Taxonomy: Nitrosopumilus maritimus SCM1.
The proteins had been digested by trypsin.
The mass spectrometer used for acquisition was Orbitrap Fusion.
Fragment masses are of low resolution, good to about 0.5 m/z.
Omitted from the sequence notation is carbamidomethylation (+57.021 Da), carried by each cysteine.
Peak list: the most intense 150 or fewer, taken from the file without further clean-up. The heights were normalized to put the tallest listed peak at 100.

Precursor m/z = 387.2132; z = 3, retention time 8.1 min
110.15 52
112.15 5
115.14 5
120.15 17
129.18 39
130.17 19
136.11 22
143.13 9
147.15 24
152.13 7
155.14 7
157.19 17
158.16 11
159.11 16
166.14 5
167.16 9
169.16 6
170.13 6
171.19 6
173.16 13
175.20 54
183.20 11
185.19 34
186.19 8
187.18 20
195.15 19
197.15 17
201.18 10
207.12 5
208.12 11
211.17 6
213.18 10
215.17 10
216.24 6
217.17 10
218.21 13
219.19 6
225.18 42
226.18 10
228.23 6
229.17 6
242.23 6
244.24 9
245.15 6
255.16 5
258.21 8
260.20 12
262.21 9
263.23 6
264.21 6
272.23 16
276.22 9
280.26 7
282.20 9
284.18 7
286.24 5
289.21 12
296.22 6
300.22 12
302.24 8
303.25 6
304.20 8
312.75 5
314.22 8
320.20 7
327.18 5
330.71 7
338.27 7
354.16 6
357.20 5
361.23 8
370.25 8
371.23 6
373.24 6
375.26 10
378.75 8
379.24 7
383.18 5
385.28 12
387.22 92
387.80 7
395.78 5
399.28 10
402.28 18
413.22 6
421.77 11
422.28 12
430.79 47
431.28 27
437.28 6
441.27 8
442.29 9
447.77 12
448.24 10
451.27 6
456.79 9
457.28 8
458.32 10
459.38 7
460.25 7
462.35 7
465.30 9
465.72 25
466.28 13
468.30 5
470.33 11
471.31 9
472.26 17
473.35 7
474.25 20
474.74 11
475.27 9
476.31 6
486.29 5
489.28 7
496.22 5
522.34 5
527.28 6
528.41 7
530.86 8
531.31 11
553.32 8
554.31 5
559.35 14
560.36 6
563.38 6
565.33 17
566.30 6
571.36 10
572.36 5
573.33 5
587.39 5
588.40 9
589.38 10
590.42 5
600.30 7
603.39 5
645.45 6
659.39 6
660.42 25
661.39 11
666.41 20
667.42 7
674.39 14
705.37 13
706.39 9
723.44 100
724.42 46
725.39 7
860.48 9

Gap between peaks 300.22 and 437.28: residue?
The match is histidine (H): gap 137.06, residue mass 137.06.

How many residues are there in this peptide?
The peptide has 10 residues.

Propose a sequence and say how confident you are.
1. VLSHGTYLNR [very strong, 99%]

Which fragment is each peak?
immonium H 110.15
immonium Y 136.11
y1-H2O 157.19
y1 175.20
a2 185.19
b2-H2O 195.15
b2 213.18
a3 or y2-NH3 272.23
b3-H2O 282.20
y2 289.21
b3 300.22
y3 402.28
y7++ 430.79
b4 437.28
y8++ 474.25
y9++ 530.86
y4 565.33
y4 M+1 566.30
y5 666.41
y5 M+1 667.42
y6 723.44
y6 M+1 724.42
y7 860.48

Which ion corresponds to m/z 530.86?
m/z 530.86 corresponds to y9++, i.e. the last 9 residues (LSHGTYLNR), charge 2+.